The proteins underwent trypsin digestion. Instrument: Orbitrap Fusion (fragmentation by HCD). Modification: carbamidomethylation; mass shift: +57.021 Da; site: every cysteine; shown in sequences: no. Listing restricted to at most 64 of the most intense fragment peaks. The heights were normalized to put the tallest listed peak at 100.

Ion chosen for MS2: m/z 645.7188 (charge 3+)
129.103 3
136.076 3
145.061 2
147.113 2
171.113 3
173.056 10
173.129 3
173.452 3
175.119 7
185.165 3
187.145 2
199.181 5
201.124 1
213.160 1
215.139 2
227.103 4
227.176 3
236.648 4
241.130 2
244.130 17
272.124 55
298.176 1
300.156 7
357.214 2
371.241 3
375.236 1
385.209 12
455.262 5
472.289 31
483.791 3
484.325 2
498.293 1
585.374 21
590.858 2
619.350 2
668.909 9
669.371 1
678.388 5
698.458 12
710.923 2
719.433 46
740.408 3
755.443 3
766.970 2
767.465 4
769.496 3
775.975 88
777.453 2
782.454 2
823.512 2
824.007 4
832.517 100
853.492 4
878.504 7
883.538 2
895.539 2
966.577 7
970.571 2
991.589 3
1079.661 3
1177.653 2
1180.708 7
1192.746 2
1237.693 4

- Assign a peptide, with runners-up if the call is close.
  DGVIITRPLSNAILPSIR (confidence 0.99)

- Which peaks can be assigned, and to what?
  - 175.12: y1+
- 375.24: y3+
- 472.29: y4+
- 236.65: y4++
- 585.37: y5+
- 698.46: y6+
- 769.50: y7+
- 883.54: y8+
- 970.57: y9+
- 1180.71: y11+
- 590.86: y11++
- 668.91: y12++
- 719.43: y13++
- 775.98: y14++
- 832.52: y15++
- 173.06: b2+
- 272.12: b3+
- 385.21: b4+
- 498.29: b5+
- 755.44: b7+
- 1237.69: b12+
- 619.35: b12++
- 455.26: y4-NH3+
- 710.92: y13-NH3++
- 766.97: y14-H2O++
- 767.47: y14-NH3++
- 823.51: y15-H2O++
- 824.01: y15-NH3++
- 145.06: a2+
- 244.13: a3+
- 357.21: a4+
- 173.13: internal-LS-CO
- 185.17: internal-VI-CO
- 187.15: internal-IT-CO
- 199.18: internal-II-CO
- 201.12: internal-LS
- 213.16: internal-VI
- 215.14: internal-IT
- 227.18: internal-II
- 298.18: internal-PLS
- 371.24: internal-ITR
- 484.33: internal-IITR

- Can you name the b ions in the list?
  b2, b3, b4, b5, b7 and b12.